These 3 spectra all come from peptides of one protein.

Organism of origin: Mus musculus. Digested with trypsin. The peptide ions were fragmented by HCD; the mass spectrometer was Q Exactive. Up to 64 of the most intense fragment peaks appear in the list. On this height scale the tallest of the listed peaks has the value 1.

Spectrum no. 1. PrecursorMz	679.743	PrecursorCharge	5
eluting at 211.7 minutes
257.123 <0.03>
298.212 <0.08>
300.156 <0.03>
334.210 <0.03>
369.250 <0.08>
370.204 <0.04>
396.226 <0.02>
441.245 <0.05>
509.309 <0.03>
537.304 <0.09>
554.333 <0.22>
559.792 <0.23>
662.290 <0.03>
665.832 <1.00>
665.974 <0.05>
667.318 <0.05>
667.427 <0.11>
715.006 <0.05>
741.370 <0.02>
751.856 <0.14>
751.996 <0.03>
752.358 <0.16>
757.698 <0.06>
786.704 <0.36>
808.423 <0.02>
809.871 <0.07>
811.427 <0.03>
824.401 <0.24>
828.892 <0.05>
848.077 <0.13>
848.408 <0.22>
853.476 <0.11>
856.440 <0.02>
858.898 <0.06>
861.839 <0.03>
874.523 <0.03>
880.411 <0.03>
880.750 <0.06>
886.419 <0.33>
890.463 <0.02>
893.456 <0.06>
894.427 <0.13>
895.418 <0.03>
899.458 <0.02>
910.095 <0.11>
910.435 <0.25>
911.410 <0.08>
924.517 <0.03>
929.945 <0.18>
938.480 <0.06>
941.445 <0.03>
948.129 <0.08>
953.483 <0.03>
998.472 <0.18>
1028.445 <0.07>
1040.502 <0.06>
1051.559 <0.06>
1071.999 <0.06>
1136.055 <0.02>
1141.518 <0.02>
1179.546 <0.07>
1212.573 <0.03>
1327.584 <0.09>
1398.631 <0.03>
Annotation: 559.79 y8++, 665.83 y10++ +PD, 751.86 y12++ +GD, 858.90 y14++ +VD, 894.43 y15++ +A, 929.95 y16++ +A, 998.47 y17++ +H, 665.97 y17+++, 1072.00 y18++ +F, 715.01 y18+++, 1136.06 y19++ +Q, 757.70 y19+++, 1179.55 y20++ +S, 786.70 y20+++, 824.40 y21+++ +L, 848.08 y22+++ +A, 886.42 y23+++ +D, 910.10 y24+++ +A, 298.21 b3 +LLA, 369.25 b4 +A, 554.33 b6 +GQ, 667.43 b7 +L, 853.48 b9 +AD, 924.52 b10 +A, 537.30 b6-NH3, 938.48 b19-NH3++, 257.12 internal AGQ, 300.16 internal LAD, 752.36 y12++ isotope, 848.41 y22+++ isotope, 910.44 y24+++ isotope
Interpretation: LLAAGQLADALSQFHAAVDGDPDNYIAYYRR
Est. probability: 99%

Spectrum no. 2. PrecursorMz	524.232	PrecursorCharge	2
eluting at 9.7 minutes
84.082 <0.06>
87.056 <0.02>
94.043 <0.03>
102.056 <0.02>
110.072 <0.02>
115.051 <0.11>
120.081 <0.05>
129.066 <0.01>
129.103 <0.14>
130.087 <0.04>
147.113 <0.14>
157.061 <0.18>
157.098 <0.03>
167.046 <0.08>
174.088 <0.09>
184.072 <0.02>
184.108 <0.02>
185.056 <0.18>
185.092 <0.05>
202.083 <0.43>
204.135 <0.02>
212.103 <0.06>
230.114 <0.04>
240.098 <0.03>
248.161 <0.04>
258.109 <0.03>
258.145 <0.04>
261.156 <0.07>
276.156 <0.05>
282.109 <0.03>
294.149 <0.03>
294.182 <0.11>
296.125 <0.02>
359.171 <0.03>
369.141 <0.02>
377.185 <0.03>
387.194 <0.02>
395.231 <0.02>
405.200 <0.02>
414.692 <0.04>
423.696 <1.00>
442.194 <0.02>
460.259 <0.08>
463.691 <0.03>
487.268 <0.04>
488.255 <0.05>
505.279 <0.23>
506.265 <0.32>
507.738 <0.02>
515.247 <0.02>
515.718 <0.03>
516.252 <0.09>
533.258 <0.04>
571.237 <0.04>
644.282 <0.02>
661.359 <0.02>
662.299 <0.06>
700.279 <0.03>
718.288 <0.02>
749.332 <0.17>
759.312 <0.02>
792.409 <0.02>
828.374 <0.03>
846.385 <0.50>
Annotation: 147.11 y1 +K, 276.16 y2 +E, 405.20 y3 +E, 533.26 y4 +Q, 662.30 y5 +E, 749.33 y6 +S, 846.39 y7 +P, 423.70 y7++, 202.08 b2 +SN, 129.10 y1-H2O, 130.09 y1-NH3, 258.15 y2-H2O, 515.25 y4-H2O, 828.37 y7-H2O, 414.69 y7-H2O++, 184.07 b2-H2O, 185.06 b2-NH3, 282.11 b3-NH3, 369.14 b4-NH3, 174.09 a2, 515.72 precursor-NH3++, 157.10 internal PS-CO, 184.11 internal NP-CO, 185.09 internal PS, 212.10 internal NP, 230.11 internal EQ-CO, 240.10 internal EQ-H2O, 258.11 internal EQ, 442.19 internal PSEQ, 571.24 internal PSEQE, 700.28 internal PSEQEE, 84.08 imm K-NH3, 87.06 imm N, 102.06 imm E
Interpretation: SNPSEQEEK
Est. probability: 99%

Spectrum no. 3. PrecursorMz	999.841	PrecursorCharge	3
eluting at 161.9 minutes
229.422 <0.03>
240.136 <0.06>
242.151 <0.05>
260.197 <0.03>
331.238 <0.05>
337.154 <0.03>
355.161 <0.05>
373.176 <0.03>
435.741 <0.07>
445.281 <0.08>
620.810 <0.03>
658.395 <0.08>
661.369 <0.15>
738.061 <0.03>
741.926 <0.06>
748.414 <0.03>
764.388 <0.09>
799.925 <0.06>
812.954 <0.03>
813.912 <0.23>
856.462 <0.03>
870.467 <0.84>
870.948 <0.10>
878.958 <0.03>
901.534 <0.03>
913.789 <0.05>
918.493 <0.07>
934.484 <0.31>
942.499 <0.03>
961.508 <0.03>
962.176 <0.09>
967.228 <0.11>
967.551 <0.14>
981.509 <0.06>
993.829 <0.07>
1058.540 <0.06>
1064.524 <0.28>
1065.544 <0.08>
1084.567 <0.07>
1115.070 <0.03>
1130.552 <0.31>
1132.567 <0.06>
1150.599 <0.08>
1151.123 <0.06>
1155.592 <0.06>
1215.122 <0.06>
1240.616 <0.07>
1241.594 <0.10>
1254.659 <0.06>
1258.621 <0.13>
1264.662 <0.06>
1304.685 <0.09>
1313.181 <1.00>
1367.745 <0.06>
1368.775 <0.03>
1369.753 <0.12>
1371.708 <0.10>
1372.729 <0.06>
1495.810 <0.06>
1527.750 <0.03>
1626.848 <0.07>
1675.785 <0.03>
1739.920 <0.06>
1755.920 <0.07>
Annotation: 260.20 y2 +LK, 331.24 y3 +A, 445.28 y4 +N, 658.40 y6 +NV, 870.47 y8 +PD, 435.74 y8++, 1130.55 y10 +ME, 1258.62 y11 +Q, 1371.71 y12 +L, 1058.54 y18++, 1115.07 y19++ +I, 1150.60 y20++ +A, 1215.12 y21++ +E, 1264.66 y22++ +V, 1313.18 y23++ +P, 918.49 y24+++ +K, 961.51 y25+++ +E, 373.18 b3 +DEK, 1527.75 b13, 764.39 b13++, 1626.85 b14 +V, 813.91 b14++, 1739.92 b15 +L, 934.48 b16++ +Q, 1064.52 b18++ +ME, 981.51 y9-H2O, 1240.62 y11-H2O, 1241.59 y11-NH3, 620.81 y11-H2O++, 1304.69 y23-NH3++, 355.16 b3-H2O, 993.83 precursor-H2O+++, 242.15 internal LQ
Interpretation: DEKPVEAIRIC[Carbamidomethyl]SEVLQMEPDNVNALK
Est. probability: 99%

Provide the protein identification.
DnaJ homolog subfamily C member 3 (Dnajc3, Q91YW3).

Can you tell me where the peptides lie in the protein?
LLAAGQLADALSQFHAAVDGDPDNYIAYYRR (47-77), SNPSEQEEK (134-142), DEKPVEAIRICSEVLQMEPDNVNALK (319-344).

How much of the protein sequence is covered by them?
13%, that is 66 of 504 residues.